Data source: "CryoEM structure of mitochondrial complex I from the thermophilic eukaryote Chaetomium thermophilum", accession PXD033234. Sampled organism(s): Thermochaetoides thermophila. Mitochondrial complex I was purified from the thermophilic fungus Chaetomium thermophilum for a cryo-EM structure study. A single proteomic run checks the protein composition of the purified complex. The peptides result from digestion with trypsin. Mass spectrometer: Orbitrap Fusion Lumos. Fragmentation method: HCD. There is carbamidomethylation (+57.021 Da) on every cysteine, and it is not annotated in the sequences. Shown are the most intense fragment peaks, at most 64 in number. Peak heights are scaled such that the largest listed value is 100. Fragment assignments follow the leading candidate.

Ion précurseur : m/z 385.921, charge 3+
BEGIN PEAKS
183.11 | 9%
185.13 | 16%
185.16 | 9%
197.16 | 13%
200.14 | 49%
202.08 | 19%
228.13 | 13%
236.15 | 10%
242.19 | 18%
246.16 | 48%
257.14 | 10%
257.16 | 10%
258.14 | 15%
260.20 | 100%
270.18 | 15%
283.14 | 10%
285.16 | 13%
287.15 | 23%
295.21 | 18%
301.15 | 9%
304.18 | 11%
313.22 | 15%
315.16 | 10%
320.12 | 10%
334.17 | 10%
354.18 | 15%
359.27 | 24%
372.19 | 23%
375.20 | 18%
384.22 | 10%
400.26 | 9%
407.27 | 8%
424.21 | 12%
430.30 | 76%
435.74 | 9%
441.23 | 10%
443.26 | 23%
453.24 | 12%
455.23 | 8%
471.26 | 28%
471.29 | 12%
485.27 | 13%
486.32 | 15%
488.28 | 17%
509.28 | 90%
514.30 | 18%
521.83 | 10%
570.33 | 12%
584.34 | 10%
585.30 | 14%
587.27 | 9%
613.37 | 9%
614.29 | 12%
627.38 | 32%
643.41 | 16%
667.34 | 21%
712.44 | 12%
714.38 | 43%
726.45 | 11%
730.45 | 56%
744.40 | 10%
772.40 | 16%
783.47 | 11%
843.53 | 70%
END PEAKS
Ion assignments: b_2 = 185.13, int. SGG = 202.08, int. GVA = 228.13, y_2-H2O = 242.19, int. LSG = 258.14, y_2 = 260.20, int. VAV = 270.18, int. GGVA = 285.16, b_3-H2O = 295.21, int. SGGV = 301.15, b_3 = 313.22, int. LSGG = 315.16, y_3 = 359.27, int. AKLS = 400.26, y_4 = 430.30, y_10++ = 486.32, y_11++ = 521.83, b_7 = 627.38, y_7 = 643.41, y_8-H2O = 712.44, b_8 = 726.45, y_8 = 730.45, y_9 = 843.53
Top hit: LAKLSGGVAVIK
Certainty: 0.99
Alternatives: -
Calculated mass: 1154.7387 Da
Intensity explained: 45%
Backbone bonds with an ion: 9 of 11
Protein: Mitochondrial heat shock protein 60-like protein (CTHT_0006080, G0RYB3)
Position in protein: 396-407
Organism: Chaetomium thermophilum
Residues the ladder does not order: I11-K12
Looks chimeric with: HFRPELEAR/3 at m/z 385.54, with y_2 = 246.16, y_3 = 375.20, b_3 = 441.23, y_4 = 488.28, y_6 = 714.38